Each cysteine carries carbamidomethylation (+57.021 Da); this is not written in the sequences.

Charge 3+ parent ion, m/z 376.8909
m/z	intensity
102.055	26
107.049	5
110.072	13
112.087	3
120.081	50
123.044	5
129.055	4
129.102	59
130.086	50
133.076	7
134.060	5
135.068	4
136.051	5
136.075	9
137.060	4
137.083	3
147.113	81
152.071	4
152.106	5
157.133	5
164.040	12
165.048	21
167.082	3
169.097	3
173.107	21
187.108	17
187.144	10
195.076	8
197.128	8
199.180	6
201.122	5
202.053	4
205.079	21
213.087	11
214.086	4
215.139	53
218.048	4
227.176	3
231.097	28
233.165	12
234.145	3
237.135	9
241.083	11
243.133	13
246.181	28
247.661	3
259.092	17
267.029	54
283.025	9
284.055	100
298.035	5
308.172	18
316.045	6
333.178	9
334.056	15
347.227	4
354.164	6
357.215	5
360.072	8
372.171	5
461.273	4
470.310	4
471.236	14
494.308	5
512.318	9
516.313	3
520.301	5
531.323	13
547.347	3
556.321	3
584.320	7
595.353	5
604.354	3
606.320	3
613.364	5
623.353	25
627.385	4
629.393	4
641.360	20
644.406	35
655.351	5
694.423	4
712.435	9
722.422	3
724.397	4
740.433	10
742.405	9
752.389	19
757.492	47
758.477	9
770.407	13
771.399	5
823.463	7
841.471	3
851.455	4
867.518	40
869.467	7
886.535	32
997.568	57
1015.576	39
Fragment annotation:
147.113,y(1)+
246.181,y(2)+
531.323,y(4)+
644.406,y(5)+
757.492,y(6)+
886.535,y(7)+
1015.576,y(8)+
243.133,b(2)+
372.171,b(3)+
129.102,y(1)-H2O+
130.086,y(1)-NH3+
357.215,y(3)-H2O+
627.385,y(5)-NH3+
997.568,y(8)-H2O+
354.164,b(3)-H2O+
215.139,a(2)+
512.318,ELLR internal
102.055,imm(E)
112.087,imm(R-NH3)
Possible sequences:
  LEELLREVK [0.99]
Modified residues: none; Elemental formula: C50H89N13O16; Matched intensity: 39%; Protein match: Coronin (coro1cb, A0A8M9QEN6); Protein positions: 1359-1367; Species: Danio rerio; Order not fixed by the main ion series: R6-E7

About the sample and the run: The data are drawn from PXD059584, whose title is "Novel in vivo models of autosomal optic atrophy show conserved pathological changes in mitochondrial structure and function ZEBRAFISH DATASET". Organism: Danio rerio. Protein cleavage by trypsin. Data were collected on Q Exactive. Where isotope peaks gave a fragment's charge, it was converted to its singly charged m/z.